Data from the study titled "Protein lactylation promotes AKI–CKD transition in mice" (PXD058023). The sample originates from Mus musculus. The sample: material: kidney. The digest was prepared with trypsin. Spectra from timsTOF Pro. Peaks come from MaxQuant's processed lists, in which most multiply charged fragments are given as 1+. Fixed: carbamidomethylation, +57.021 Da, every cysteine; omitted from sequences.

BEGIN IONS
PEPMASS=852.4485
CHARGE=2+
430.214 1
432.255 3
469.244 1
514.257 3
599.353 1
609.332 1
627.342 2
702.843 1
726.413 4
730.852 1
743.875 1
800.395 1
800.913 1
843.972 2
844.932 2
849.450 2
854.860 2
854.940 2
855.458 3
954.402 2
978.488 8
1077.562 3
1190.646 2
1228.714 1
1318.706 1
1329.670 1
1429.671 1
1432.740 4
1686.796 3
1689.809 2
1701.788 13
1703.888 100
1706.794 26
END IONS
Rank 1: AK[+72.0211]GGGALVENTTTGLSR [leaning]
Peak identities:
432.255 y4
514.257 b6
599.353 a7
609.332 b7-H2O
627.342 b7
726.413 b8
849.450 y8
855.458 b9
978.488 y9
1077.562 y10
1190.646 y11
1318.706 y13
1329.670 b14
1432.740 y15
1703.888 prec